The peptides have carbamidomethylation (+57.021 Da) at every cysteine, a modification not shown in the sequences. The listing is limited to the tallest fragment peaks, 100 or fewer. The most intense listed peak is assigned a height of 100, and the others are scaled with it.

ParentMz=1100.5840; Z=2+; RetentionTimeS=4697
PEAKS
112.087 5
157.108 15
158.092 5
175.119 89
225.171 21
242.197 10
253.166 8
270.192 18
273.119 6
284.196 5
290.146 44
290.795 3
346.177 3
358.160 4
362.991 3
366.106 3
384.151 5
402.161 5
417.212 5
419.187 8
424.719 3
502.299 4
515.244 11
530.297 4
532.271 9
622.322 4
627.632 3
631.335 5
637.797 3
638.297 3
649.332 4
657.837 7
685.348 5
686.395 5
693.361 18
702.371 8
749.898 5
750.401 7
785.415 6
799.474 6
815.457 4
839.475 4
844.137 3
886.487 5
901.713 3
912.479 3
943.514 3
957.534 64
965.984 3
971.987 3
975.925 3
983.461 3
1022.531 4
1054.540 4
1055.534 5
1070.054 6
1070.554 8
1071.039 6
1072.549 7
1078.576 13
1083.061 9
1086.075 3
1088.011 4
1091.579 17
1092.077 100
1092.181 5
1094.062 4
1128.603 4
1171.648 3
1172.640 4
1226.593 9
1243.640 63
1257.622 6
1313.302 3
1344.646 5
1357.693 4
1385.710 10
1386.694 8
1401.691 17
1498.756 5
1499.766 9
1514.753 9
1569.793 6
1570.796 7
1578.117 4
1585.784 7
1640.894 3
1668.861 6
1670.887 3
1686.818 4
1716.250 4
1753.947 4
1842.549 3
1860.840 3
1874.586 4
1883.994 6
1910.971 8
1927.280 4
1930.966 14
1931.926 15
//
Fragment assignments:
m/z 175.119: y1 +R
m/z 290.146: y2 +D
m/z 419.187: y3 +E
m/z 532.271: y4 +L
m/z 631.335: y5 +V
m/z 702.371: y6 +A
m/z 815.457: y7 +L
m/z 886.487: y8 +A
m/z 957.534: y9 +A
m/z 1072.549: y10 +D
m/z 1257.622: y12 +GQ
m/z 1344.646: y13 +S
m/z 1401.691: y14 +G
m/z 1514.753: y15 +L
m/z 1585.784: y16 +A
m/z 1930.966: y19 +PFT
m/z 965.984: y19^2+
m/z 1022.531: y20^2+ +L
m/z 270.192: b2 +RL
m/z 686.395: b6
m/z 799.474: b7 +L
m/z 943.514: b9 +GS
m/z 1128.603: b11 +GQ
m/z 1243.640: b12 +D
m/z 622.322: b12^2+
m/z 657.837: b13^2+ +A
m/z 1385.710: b14 +A
m/z 693.361: b14^2+
m/z 749.898: b15^2+ +L
m/z 785.415: b16^2+ +A
m/z 157.108: y1-18
m/z 158.092: y1-17
m/z 273.119: y2-17
m/z 402.161: y3-17
m/z 515.244: y4-17
m/z 685.348: y6-17
m/z 1054.540: y10-18
m/z 1055.534: y10-17
m/z 1668.861: y17-18
m/z 253.166: b2-17
m/z 839.475: b8-17
m/z 1226.593: b12-17
m/z 649.332: b13-17^2+
m/z 242.197: a2
m/z 1091.579: prec-18^2+
m/z 1092.077: prec-17^2+
m/z 284.196: int. LAV
m/z 358.160: int. LED
m/z 417.212: int. PFTA
m/z 530.297: int. PFTAL
m/z 112.087: imm(R-17)
m/z 750.401: b15^2+ isotope
Peptide call: RLPFTALGSGQDAALAVLEDR (90%)
Calculated monoisotopic mass: 2199.1648 Da | Mass error: -5.1 ppm | Taxon: Homo sapiens | Measured neutral mass: 2199.153 Da | Stretches of unproven order: P3-T5, G10-Q11

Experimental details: Origin (species): Homo sapiens. Recorded for this sample: clinical group: histologically normal; time: adult; material: B cells; extract: SDS-PAGE gel protein fractionation; method: gel fractionation, LTQ Orbitrap Elite; fraction: 23. For these spectra the fragmentation method was HCD.